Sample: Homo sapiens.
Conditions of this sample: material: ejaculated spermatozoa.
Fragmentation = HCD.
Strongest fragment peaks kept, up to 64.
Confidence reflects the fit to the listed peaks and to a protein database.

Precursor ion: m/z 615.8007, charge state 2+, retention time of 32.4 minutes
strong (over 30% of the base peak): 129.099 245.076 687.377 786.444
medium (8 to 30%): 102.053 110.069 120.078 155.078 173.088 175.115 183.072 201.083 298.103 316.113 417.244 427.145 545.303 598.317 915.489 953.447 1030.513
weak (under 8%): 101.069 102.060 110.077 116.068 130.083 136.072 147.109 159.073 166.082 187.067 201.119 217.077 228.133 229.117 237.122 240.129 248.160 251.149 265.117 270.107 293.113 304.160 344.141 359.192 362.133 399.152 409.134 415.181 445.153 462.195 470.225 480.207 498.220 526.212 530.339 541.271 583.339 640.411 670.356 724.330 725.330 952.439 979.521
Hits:
#1 EADEVAAQLER - 99%
Modifications: none | Formula: C50H83N15O21 | Monoisotopic mass: 1229.5888 Da | Precursor error: -1.6 ppm | Backbone bonds with an ion: 7 of 10 | Protein match: Outer dense fiber protein 2 (ODF2, Q5BJF6) | Order taken from the database: E1-A2, E10-R11
Fragment annotation: 687.377 (y6), 786.444 (y7), 298.103 (b3-H2O), 1030.513 (y9), 427.145 (b4-H2O), 545.303 (y4), 915.489 (y8), 316.113 (b3), 417.244 (y3), 304.160 (y2), 445.153 (b4), 526.212 (b5-H2O), 415.181 (ADEV internal), 670.356 (y6-NH3)